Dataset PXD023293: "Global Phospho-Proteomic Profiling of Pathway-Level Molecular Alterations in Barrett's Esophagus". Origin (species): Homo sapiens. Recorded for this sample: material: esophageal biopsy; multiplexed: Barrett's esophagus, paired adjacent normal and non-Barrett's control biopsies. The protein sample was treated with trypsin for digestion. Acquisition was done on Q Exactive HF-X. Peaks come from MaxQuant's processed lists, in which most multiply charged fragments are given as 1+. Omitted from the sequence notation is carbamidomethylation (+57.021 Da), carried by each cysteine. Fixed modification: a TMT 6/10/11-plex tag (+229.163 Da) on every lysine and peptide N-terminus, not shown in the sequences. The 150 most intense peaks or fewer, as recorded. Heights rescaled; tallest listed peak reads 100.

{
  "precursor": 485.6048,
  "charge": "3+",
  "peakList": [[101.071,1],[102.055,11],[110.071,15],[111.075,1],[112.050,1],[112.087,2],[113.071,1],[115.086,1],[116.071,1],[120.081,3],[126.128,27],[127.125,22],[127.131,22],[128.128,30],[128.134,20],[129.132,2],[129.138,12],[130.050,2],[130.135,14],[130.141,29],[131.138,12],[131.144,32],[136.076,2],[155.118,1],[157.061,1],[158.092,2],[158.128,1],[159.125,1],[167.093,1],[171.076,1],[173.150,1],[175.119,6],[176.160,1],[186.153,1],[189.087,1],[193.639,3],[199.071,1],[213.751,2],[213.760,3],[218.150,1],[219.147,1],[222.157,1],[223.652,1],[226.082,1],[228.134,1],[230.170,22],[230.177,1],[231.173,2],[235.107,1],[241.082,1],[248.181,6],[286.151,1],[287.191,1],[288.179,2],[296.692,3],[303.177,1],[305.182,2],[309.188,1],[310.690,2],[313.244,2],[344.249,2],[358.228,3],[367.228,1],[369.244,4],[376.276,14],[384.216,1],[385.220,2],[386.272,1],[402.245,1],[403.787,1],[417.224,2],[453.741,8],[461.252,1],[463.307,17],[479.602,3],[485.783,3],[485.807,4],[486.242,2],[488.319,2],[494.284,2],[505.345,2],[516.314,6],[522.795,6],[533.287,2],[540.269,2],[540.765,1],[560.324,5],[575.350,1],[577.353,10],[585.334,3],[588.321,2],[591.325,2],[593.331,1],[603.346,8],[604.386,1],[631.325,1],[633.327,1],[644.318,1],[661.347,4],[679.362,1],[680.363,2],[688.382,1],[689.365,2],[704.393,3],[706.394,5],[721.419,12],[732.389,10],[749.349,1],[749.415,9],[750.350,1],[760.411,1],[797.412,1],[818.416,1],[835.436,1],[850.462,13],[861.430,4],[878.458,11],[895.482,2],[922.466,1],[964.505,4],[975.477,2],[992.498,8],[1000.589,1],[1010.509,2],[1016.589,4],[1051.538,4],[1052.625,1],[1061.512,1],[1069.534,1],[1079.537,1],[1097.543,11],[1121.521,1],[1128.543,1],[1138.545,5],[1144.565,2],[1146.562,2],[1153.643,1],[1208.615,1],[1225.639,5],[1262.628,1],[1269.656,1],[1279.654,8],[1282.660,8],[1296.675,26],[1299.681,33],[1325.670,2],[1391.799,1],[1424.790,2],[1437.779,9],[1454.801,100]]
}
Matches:
1. RFSEENSK - 0.99
Theoretical neutral mass: 1453.7931 Da | Precursor error: -0.4 ppm | Share of listed intensity explained: 65% | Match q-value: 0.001 | From protein: Serine protease inhibitor Kazal-type 5 (SPINK5, Q9NQ38) | Residues: 268-275 | Neutral mass: 1453.793 Da | Specificity: one end was not made by the enzyme | Order taken from the database: none
Peak annotations: 102.055 = imm E; 112.087 = imm R-NH3; 120.081 = imm F; 126.128 = reporter ion; 127.125 = reporter ion; 127.131 = reporter ion; 128.128 = reporter ion; 128.134 = reporter ion; 129.132 = reporter ion; 129.138 = reporter ion; 130.135 = reporter ion; 130.141 = reporter ion; 131.138 = reporter ion; 131.144 = reporter ion; 193.639 = b1++; 230.170 = cleaved tag; 231.173 = cleaved tag iso1; 310.690 = b3++; 376.276 = y1; 386.272 = b1; 463.307 = y2; 479.602 = precursor-H2O+++; 505.345 = a2; 516.314 = b2-NH3; 540.269 = b7++; 560.324 = y3-NH3; 577.353 = y3; 603.346 = b3-NH3; 688.382 = y4-H2O; 689.365 = y4-NH3; 706.394 = y4; 721.419 = a4; 732.389 = b4-NH3; 749.415 = b4; 818.416 = y5-NH3; 835.436 = y5; 850.462 = a5; 861.430 = b5-NH3; 878.458 = b5; 922.466 = y6; 964.505 = a6; 975.477 = b6-NH3; 992.498 = b6; 1051.538 = a7; 1061.512 = b7-H2O; 1069.534 = y7; 1079.537 = b7; 1454.801 = precursor